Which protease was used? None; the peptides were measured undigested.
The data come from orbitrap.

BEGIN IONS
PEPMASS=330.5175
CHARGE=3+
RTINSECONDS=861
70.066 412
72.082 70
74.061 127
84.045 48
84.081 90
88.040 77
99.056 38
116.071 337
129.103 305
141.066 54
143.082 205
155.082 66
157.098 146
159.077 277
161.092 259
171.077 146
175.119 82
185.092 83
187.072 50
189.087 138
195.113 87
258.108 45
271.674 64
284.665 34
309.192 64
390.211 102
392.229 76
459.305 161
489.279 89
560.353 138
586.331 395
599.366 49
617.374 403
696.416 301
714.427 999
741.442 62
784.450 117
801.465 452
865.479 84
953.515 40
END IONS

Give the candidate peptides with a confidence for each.
STSPGTGVRK (99%)

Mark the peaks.
74.061: y1 2+
459.305: y4
560.353: y5
617.374: y6
309.192: y6 2+
714.427: y7
801.465: y8
189.087: b2
129.103: y1-H2O
271.674: y5-H2O 2+
599.366: y6-H2O
696.416: y7-H2O
392.229: y8-H2O 2+
171.077: b2-H2O
258.108: b3-H2O
161.092: a2
141.066: int(GT-H2O)
155.082: int(PG)
157.098: int(GV)
159.077: int(GT)
185.092: int(SP)
70.066: P immonium
72.082: V immonium
84.081: K-NH3 immonium